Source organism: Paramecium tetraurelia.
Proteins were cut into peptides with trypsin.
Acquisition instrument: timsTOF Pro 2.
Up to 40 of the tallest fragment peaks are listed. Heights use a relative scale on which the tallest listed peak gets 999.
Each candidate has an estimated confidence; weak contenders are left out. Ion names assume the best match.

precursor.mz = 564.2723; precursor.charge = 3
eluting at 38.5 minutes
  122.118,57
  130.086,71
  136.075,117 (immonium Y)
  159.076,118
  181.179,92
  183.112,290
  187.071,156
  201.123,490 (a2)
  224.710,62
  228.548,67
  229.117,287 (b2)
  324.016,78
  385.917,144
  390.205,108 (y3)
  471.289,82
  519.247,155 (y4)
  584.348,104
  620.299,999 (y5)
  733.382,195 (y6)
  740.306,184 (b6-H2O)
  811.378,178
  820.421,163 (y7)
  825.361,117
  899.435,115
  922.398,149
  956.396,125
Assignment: EVDYHNISITENTR
Estimated probability: 90%
Elemental formula: C71H111N21O27
Calculated monoisotopic mass: 1689.7958 Da
Precursor mass error: -0.4 ppm
Backbone bonds with an ion: 6 of 13
Source protein: phosphoenolpyruvate carboxykinase (ATP) (GSPATT00015873001, A0DD97)
Location: 330-343
Protein's organism: Paramecium tetraurelia
Precursor neutral mass: 1689.795 Da